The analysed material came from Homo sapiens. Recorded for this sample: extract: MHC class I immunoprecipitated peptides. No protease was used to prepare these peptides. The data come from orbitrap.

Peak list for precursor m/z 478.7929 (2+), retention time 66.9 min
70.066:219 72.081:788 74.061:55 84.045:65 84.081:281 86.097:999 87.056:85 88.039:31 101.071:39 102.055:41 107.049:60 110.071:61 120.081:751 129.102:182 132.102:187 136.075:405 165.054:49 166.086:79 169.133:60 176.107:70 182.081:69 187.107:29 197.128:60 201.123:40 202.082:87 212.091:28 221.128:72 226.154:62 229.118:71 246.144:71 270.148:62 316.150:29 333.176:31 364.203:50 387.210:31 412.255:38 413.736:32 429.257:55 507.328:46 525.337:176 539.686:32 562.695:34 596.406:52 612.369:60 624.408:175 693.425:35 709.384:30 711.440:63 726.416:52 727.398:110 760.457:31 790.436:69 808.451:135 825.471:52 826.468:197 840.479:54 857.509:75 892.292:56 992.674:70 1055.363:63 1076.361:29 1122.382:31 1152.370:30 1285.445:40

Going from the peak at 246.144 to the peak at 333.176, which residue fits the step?
Delta = 87.032; match: serine (S) (residue mass 87.032).

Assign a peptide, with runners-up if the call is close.
  VPKSLVSNL (0.99)

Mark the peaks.
imm P 70.066, imm V 72.081, imm K-NH3 84.081, imm L/I 86.097, imm N 87.056, y1 132.102, a2 169.133, internal VS 187.107, b2 197.128, internal SL 201.123, internal SN 202.082, internal PK 226.154, y2-NH3 229.118, y2 246.144, y3-NH3 316.150, y3 333.176, b4 412.255, y8++ 429.257, b5-H2O 507.328, b5 525.337, internal PKSLVS 612.369, b6 624.408, b7-H2O 693.425, b7 711.440, y7 760.457, b8-NH3 808.451, y8-NH3 840.479, y8 857.509

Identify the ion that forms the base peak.
mz=86.097; ion=imm L/I; description=the immonium ion of leucine or isoleucine

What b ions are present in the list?
b2, b4, b5, b6 and b7.